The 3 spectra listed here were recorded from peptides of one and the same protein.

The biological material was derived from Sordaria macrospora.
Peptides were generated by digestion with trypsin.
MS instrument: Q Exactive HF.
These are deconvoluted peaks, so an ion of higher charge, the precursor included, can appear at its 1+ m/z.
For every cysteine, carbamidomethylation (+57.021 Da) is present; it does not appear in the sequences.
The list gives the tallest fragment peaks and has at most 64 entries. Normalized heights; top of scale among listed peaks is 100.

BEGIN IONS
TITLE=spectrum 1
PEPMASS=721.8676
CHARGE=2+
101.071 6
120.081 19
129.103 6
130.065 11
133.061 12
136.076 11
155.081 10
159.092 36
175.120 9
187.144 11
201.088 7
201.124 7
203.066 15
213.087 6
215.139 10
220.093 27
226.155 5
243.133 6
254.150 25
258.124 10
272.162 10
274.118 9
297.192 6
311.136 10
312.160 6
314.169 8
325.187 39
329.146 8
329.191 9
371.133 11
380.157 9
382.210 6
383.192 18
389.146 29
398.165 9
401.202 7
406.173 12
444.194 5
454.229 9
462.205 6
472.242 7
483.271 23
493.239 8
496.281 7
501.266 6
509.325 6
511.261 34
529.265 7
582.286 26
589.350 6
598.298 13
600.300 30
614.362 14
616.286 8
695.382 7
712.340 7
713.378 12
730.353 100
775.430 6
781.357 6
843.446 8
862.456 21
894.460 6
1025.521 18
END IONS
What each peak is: {"133.06": "y1 +N", "220.09": "y2 +S", "406.17": "y3 +W", "730.35": "y7", "843.45": "y8 +I", "201.09": "b2 +EA", "329.15": "b3 +Q", "529.27": "b5 +SL", "600.30": "b6 +A", "713.38": "b7 +I", "203.07": "y2-17", "389.15": "y3-17", "712.34": "y7-18", "311.14": "b3-18", "398.17": "b4-18", "582.29": "b6-18", "501.27": "a5", "155.08": "internal-PG", "201.12": "internal-SL", "254.15": "internal-PGV", "258.12": "internal-AW", "272.16": "internal-SLA", "274.12": "internal-WS", "325.19": "internal-PGVA", "598.30": "internal-PGVAWS", "101.07": "imm. Q", "159.09": "imm. W"}
Plausible peptides:
- EAQSLAIPGVAWSN 99%

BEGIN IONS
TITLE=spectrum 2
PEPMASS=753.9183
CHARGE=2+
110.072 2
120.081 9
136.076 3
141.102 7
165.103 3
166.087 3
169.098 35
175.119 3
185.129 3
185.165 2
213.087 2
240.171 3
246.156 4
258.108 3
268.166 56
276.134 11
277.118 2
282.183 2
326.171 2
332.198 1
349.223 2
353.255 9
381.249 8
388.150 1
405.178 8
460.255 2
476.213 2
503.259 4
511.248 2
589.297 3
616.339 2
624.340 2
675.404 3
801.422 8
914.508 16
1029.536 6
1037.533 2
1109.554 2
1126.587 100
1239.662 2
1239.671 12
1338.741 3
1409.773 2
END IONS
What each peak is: {"175.12": "y1 +R", "246.16": "y2 +A", "503.26": "y5 +GAE", "616.34": "y6 +I", "801.42": "y8 +GQ", "914.51": "y9 +L", "1029.54": "y10 +D", "1126.59": "y11 +P", "1239.67": "y12 +L", "1338.74": "y13 +V", "1409.77": "y14 +A", "169.10": "b2 +PA", "268.17": "b3 +V", "381.25": "b4 +L", "1109.55": "y11-17", "141.10": "a2", "240.17": "a3", "353.26": "a4", "213.09": "internal-PD", "258.11": "internal-GAE", "326.17": "internal-LPD", "511.25": "internal-PDLGQ", "624.34": "internal-PDLGQI"}
Plausible peptides:
- PAVLPDLGQIGAEAR 99%

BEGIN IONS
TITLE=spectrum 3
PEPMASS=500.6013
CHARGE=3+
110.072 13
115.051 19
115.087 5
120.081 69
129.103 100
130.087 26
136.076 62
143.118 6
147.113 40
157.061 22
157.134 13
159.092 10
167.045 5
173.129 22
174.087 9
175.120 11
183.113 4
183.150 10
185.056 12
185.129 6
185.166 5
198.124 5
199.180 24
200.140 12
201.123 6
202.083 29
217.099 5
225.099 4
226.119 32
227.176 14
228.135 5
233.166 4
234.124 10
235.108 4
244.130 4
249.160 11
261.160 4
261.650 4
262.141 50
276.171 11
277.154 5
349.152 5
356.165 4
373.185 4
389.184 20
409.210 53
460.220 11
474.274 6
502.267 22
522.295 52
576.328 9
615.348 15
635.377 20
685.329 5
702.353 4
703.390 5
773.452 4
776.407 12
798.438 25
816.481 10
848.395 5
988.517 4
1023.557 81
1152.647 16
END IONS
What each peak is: {"147.11": "y1 +K", "262.14": "y2 +D", "409.21": "y3 +F", "522.30": "y4 +I", "261.65": "y4^2+", "635.38": "y5 +L", "798.44": "y6 +Y", "1023.56": "y8 +PQ", "576.33": "y9^2+ +K", "202.08": "b2 +SN", "349.15": "b3 +F", "702.35": "b6 +KPQ", "129.10": "y1-18", "130.09": "y1-17", "244.13": "y2-18", "185.06": "b2-17", "460.22": "b4-17", "685.33": "b6-17", "848.40": "b7-17", "174.09": "a2", "198.12": "internal-PQ-28", "199.18": "internal-LI-28", "226.12": "internal-PQ", "227.18": "internal-LI", "233.17": "internal-IF-28", "249.16": "internal-YL-28", "261.16": "internal-IF", "276.17": "internal-FK", "277.15": "internal-YL", "389.18": "internal-PQY", "502.27": "internal-PQYL", "615.35": "internal-PQYLI", "120.08": "imm. F", "136.08": "imm. Y"}
Plausible peptides:
- SNFKPQYLIFDK 99%

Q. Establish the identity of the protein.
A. GB1/RHD3-type G domain-containing protein (SEY1, A0A8S8ZF01).

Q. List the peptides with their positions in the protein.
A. PAVLPDLGQIGAEAR (359-373), EAQSLAIPGVAWSN (463-476), SNFKPQYLIFDK (475-486).

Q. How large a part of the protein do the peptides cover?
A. A total of 39 of 861 residues (5%).